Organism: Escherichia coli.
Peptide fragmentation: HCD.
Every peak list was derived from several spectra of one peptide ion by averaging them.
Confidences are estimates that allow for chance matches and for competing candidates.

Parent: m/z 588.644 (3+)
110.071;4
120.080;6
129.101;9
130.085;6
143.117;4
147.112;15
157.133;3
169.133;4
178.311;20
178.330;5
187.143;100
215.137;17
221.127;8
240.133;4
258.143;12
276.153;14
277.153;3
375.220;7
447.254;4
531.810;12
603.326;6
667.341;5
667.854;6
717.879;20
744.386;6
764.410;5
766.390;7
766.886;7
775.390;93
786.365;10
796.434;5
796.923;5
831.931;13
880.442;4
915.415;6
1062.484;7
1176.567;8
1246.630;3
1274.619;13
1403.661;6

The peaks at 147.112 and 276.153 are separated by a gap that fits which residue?
Subtraction gives 129.041, which matches the residue mass of glutamate (E) (129.043).

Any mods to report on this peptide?
Yes, deamidation on N9.

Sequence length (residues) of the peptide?
It has 15 residues.

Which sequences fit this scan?
TLDTQGLRN(+0.98)EFLVEK
Reliability: confident

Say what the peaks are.
a(2): 187.14
y(13)++: 775.39
y(12)++: 717.88
b(2): 215.14
y(1): 147.11
y(2): 276.15
y(14)++: 831.93
y(2)-H2O: 258.14
y(1)-H2O: 129.10
y(13)-H2O++ 13C: 766.89
y(13)-H2O++: 766.39
y(3): 375.22
imm(F): 120.08
y(10)++: 603.33
y(1)-NH3: 130.09
y(6): 764.41
y(2) 13C: 277.15

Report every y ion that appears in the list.
y1, y2, y3, y6, y10, y12, y13 and y14.

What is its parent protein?
4-deoxy-L-threo-5-hexosulose-uronate ketol-isomerase (kduI, Q46938), residues 14 to 28.

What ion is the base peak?
m/z 187.143 is identified as a(2), representing the first 2 residues (TL), charge 1+, minus CO.